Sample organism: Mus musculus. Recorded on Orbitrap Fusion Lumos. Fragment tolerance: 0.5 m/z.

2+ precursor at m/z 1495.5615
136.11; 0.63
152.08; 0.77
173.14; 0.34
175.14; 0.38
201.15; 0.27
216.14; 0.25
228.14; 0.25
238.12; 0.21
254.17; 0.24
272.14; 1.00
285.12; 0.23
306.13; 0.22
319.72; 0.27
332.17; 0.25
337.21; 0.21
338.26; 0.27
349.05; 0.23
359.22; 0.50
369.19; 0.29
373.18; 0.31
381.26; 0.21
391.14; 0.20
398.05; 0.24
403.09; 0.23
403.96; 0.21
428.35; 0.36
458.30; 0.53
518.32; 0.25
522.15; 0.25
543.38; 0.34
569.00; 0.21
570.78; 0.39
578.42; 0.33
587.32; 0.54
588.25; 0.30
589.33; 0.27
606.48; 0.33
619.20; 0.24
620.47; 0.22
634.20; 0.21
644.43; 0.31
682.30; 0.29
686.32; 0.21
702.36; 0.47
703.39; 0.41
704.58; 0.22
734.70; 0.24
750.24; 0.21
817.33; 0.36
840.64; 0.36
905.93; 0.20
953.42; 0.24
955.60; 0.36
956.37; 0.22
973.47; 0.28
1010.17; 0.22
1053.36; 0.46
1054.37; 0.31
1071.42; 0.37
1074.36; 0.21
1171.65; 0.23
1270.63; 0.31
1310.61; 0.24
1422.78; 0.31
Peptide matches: unidentified
Observed mass: 2989.108 Da